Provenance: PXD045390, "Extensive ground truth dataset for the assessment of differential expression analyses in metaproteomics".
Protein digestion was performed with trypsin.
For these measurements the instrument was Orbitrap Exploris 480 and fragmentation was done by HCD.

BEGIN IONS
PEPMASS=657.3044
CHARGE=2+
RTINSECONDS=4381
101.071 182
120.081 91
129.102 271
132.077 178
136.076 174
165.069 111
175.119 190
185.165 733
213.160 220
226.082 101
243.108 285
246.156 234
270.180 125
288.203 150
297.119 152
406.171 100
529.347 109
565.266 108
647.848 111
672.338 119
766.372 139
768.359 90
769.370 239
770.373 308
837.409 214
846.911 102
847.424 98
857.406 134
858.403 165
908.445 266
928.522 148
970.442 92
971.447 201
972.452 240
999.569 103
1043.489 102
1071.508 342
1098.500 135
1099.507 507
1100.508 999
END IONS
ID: NQYAAFESDLR (fairly high)
PTMs: none
Elemental formula: C57H84N16O20
Theoretical neutral mass: 1312.6048 Da
Cleavages seen: 6 of 10
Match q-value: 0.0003
Neutral mass: 1312.594 Da
Stretches of unproven order: N1-Q2, F6-D9
What each peak is: 1071.508 y9, 243.108 b2, 908.445 y8, 837.409 y7, 175.119 y1, 101.071 imm(Q), 136.076 imm(Y), 288.203 y2, 766.372 y6, 226.082 b2-NH3, 406.171 b3, 120.081 imm(F)